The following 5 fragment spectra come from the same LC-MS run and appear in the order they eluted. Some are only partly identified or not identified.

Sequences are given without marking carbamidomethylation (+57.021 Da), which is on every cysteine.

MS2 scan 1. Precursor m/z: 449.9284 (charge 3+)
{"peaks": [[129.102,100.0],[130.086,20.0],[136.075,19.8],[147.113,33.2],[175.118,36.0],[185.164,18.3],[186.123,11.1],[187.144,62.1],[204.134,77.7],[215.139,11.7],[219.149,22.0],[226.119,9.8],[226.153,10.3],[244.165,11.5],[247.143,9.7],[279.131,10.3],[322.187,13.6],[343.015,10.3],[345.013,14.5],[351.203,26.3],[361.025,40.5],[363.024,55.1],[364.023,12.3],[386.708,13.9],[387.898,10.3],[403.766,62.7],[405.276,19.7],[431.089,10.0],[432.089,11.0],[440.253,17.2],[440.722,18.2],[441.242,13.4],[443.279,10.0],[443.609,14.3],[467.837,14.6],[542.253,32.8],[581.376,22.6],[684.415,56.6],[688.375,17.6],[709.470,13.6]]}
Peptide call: KNPSDPKLAHLK 85%
PTMs: none; Theoretical neutral mass: 1346.7670 Da; Source protein: Delta(14)-sterol reductase LBR (LBR, Q14739)
Fragment matches: 147.113 [y1], 581.376 [y5], 709.470 [y6], 403.766 [y7 2+], 542.253 [b5], 129.102 [y1-H2O], 130.086 [y1-NH3], 226.119 [b2-NH3], 322.187 [b3-H2O]

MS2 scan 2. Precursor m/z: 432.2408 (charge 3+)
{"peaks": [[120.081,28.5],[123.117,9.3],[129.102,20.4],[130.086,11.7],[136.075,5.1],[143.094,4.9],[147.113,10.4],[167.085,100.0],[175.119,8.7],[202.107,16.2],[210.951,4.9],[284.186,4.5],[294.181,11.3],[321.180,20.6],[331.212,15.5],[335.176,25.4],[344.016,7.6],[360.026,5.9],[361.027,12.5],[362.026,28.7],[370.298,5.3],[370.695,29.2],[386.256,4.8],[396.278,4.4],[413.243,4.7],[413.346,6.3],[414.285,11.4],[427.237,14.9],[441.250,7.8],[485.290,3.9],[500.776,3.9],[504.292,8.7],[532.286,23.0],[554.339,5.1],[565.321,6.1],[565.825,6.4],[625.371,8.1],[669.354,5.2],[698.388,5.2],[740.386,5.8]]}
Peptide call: DRLFHALFFK as its M+1 isotope 90%
PTMs: none; Theoretical neutral mass: 1292.7030 Da
Fragment matches: 147.113 [y1], 294.181 [y2], 441.250 [y3], 554.339 [y4], 625.371 [y5], 532.286 [b4], 669.354 [b5], 335.176 [b5 2+], 740.386 [b6], 370.695 [b6 2+], 427.237 [b7 2+], 500.776 [b8 2+], 129.102 [y1-H2O], 130.086 [y1-NH3], 504.292 [a4], 120.081 [imm F]

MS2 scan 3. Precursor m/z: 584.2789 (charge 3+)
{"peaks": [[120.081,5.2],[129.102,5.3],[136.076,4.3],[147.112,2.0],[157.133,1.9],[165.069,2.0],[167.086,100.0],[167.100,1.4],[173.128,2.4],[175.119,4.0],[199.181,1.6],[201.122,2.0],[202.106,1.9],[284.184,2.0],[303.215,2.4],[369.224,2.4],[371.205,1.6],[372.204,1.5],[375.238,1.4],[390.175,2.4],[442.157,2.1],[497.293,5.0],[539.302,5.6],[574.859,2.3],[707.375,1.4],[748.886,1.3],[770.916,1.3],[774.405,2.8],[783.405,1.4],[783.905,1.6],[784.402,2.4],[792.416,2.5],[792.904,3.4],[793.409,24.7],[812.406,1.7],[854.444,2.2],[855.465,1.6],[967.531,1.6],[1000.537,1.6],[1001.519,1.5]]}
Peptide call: unknown

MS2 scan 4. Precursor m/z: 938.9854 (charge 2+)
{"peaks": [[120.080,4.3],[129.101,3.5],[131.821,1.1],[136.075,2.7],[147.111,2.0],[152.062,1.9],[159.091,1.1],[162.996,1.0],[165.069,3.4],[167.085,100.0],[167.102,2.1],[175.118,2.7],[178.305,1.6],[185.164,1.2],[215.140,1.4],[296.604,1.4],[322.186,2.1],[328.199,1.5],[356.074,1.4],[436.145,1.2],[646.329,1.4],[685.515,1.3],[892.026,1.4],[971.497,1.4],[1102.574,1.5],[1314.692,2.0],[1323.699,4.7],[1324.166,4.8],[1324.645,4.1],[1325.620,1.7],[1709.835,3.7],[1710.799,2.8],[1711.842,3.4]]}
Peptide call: no reliable match

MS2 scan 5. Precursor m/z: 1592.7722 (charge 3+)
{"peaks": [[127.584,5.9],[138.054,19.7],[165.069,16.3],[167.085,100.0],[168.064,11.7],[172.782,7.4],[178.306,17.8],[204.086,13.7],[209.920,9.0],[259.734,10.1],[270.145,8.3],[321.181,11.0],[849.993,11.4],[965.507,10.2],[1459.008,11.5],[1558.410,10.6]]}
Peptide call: not identified

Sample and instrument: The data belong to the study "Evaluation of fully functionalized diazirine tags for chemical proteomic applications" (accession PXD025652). Biological source: Homo sapiens. Enzymatic digestion was performed using trypsin. Which instrument and fragmentation? Orbitrap Fusion Lumos and HCD.